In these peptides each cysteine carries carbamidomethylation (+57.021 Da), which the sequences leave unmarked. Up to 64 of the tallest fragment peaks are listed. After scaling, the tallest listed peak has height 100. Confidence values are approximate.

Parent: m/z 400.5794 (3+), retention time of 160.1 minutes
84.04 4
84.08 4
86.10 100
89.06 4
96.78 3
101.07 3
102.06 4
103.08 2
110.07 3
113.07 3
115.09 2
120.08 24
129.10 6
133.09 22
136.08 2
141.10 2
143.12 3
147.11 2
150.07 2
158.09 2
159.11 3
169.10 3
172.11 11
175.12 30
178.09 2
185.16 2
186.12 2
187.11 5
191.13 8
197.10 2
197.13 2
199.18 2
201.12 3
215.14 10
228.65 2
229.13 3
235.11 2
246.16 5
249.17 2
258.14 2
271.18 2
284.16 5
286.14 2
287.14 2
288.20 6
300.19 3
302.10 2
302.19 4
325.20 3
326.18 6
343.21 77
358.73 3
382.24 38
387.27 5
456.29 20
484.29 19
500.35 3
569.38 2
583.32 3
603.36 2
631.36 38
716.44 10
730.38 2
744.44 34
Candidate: VRLDFIIPAR (prob. 99%)
Monoisotopic mass: 1198.7186 Da
Error: -1.9 ppm
Bonds covered: 6 of 9
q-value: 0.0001
Precursor neutral mass: 1198.716 Da
Identified fragments: immonium L/I at 86.10, b2-NH3++ at 120.08, int PA-CO at 141.10, y1-NH3 at 158.09, int PA at 169.10, y3++ at 172.11, y1 at 175.12, y4++ at 228.65, y2-NH3 at 229.13, y2 at 246.16, y3-H2O at 325.20, y3-NH3 at 326.18, y3 at 343.21, y6++ at 358.73, y4 at 456.29, b4 at 484.29, y5 at 569.38, a5 at 603.36, b5 at 631.36, y6 at 716.44, b6 at 744.44

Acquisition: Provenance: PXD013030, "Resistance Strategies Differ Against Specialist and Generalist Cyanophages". Sample details: organism: Synechococcus; treatment: cyanophage infection. The proteins were cleaved with trypsin. Tandem mass spectra were obtained on Q Exactive by means of HCD fragmentation.